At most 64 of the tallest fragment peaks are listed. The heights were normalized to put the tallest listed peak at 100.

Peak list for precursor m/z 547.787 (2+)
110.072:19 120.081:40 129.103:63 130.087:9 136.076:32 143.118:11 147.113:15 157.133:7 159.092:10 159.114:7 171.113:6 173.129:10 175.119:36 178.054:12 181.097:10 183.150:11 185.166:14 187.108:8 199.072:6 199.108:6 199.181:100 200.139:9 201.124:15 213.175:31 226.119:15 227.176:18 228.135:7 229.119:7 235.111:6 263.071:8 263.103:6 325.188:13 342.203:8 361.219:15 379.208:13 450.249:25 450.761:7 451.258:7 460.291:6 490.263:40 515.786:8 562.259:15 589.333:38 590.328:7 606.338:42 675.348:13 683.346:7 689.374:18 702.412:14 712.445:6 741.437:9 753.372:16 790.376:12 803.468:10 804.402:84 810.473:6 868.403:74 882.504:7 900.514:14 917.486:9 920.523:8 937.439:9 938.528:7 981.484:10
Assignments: 175.119 is y1 +R | 379.208 is y3 +GF | 450.249 is y4 +A | 606.338 is y6 +GV | 753.372 is y7 +M(ox) | 868.403 is y8 +D | 981.484 is y9 +I | 227.176 is b2 +LI | 342.203 is b3 +D | 689.374 is y7-CH4SO | 804.402 is y8-CH4SO | 917.486 is y9-CH4SO | 199.181 is a2 | 515.786 is precursor-CH4SO++ | 228.135 is GVA internal | 120.081 is imm(F)
Likeliest peptide: LIDM(ox)GVAGFR, secure, 99%
Mods: oxidation on M4
Matched intensity: 45%
Bond coverage: 7 of 9
Species: Danio rerio
Neutral mass: 1093.559 Da
Residues whose order the peaks leave open: G5-V6, G8-F9
Likely also present: KVPQVSTPTLVEVSR (3+, m/z 547.32): 361.219 is y3 | 490.263 is y4 | 589.333 is y5 | 702.412 is y6 | 803.468 is y7 | 900.514 is y8 | 938.528 is b9

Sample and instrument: Sample source (organism): Danio rerio. Recorded for this sample: material: gastrointestinal tract. Cleavage enzyme: trypsin. MS2 spectra: HCD, acquired on Q Exactive HF.